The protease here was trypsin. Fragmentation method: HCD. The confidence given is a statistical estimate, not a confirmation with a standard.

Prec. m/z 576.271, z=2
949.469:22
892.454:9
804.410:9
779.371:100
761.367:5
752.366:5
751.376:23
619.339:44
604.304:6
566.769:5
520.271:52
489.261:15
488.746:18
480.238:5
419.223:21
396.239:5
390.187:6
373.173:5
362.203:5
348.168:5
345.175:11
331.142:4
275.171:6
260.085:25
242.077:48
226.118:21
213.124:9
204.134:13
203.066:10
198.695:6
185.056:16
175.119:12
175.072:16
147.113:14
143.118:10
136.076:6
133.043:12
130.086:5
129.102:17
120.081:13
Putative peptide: DSGLC[Carbamidomethyl]VTGSAGK - confident
Modified residues: carbamidomethylation on C5; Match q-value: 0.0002; Observed mass: 1150.527 Da; Order not fixed by the main ion series: D1-S2
Peak labels:
949.469:22 "y10"
892.454:9 "y9"
804.410:9 "unknown"
779.371:100 "y8"
761.367:5 "y8-H2O"
752.366:5 "unknown"
751.376:23 "unknown"
619.339:44 "y7"
604.304:6 "unknown"
566.769:5 "unknown"
520.271:52 "y6"
489.261:15 "unknown"
488.746:18 "unknown"
480.238:5 "unknown"
419.223:21 "y5"
396.239:5 "unknown"
390.187:6 "y8 2+"
373.173:5 "b4"
362.203:5 "y4"
348.168:5 "unknown"
345.175:11 "y4-NH3"
331.142:4 "internal GLC[Carbamidomethyl]"
275.171:6 "y3"
260.085:25 "b3"
242.077:48 "b3-H2O"
226.118:21 "unknown"
213.124:9 "unknown"
204.134:13 "y2"
203.066:10 "b2"
198.695:6 "unknown"
185.056:16 "b2-H2O"
175.119:12 "unknown"
175.072:16 "a2"
147.113:14 "y1"
143.118:10 "unknown"
136.076:6 "unknown"
133.043:12 "Imm-C(cam)"
130.086:5 "y1-NH3"
129.102:17 "y1-H2O"
120.081:13 "unknown"